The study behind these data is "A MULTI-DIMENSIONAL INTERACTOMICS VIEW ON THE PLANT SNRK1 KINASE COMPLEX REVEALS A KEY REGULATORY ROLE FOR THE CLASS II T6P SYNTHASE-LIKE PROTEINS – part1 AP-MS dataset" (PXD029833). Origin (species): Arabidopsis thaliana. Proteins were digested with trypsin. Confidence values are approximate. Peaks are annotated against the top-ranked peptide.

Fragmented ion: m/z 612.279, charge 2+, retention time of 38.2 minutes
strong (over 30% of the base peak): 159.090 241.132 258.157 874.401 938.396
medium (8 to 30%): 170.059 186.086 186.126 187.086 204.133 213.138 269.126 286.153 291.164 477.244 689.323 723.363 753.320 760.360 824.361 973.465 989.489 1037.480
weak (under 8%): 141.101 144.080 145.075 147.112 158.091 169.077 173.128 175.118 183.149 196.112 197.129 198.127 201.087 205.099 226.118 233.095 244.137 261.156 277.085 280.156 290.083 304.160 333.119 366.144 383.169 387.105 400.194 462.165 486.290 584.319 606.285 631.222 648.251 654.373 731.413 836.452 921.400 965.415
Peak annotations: 147.112 y1, 204.133 y2, 291.164 y3, 477.244 y4, 606.285 y5, 753.320 y6, 824.361 y7, 938.396 y8, 286.153 b2, 400.194 b3, 689.323 y6-64, 760.360 y7-64, 874.401 y8-64, 973.465 y9-64, 383.169 b3-17, 258.157 a2, 158.091 NA-28 internal, 186.086 NA internal, 277.085 M(ox)E internal, 333.119 NAM(ox) internal, 462.165 NAM(ox)E internal, 159.090 immonium W
Match: WVNAM(ox)EWSGK
ID confidence: 0.99
Share of listed intensity explained: 63%
Backbone bonds with an ion: 8 of 9
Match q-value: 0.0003
Neutral mass: 1222.543 Da
Order not fixed by the main ion series: W1-V2